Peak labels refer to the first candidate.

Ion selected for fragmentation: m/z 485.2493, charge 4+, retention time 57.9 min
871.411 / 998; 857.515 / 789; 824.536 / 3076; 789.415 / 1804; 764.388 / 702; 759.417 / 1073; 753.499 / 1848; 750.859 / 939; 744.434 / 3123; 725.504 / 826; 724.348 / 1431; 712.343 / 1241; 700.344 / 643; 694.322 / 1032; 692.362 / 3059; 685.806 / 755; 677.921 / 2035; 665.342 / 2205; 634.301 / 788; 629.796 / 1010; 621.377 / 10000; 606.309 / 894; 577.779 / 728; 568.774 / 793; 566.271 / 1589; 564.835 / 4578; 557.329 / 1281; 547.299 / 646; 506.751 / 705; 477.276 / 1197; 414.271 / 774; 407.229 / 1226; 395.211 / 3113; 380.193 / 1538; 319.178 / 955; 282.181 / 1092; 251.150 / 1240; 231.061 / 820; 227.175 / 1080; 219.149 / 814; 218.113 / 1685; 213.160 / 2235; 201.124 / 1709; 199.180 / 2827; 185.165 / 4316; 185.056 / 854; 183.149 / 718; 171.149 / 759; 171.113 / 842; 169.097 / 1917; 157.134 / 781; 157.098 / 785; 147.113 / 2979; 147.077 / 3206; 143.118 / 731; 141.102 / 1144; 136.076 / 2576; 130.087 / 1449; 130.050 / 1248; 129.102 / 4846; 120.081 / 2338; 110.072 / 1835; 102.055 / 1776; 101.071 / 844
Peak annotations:
- 101.071: Imm-Q
- 102.055: Imm-E
- 110.072: Imm-H
- 129.102: a(2)+
- 130.087: y(1)-NH3+
- 147.113: y(1)+
- 157.098: b(2)+
- 506.751: y(8)-NH3++
- 629.796: y(10)++
- 685.806: y(11)-NH3++
- 694.322: y(11)++
- 750.859: y(12)++
- 764.388: y(6)+
Peptide candidates: {"GVPALIENDQHMNCIRK": 0.90}
Elemental formula: C81H136N26O25S2
Monoisotopic mass: 1936.9611 Da
Precursor error: +3.6 ppm
Share of listed intensity explained: 18%
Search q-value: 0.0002
Source protein: Glycogen debranching enzyme (Agl, F8VPN4)
Residues: 270-286
Organism: Mus musculus
Stretches of unproven order: G1-V2, P3-L5, N8-H11, M12-R16
Probable co-eluting peptide: IHEWVPPSTPYK [z=3] - b(2)+ 251.150, b(3)+ 380.193, y(3)+ 407.229, b(4)+ 566.271, b(5)+ 665.342, y(6)+ 692.362, y(7)+ 789.415

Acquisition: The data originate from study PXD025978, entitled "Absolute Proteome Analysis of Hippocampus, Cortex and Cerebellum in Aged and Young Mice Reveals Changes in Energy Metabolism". Species of origin: Mus musculus. Sample conditions: strain: C57BL/10J; extract: SDS lysate, MED FASP LysC and trypsin digest. Protein cleavage by trypsin. MS/MS on Q Exactive HF, fragmentation by HCD.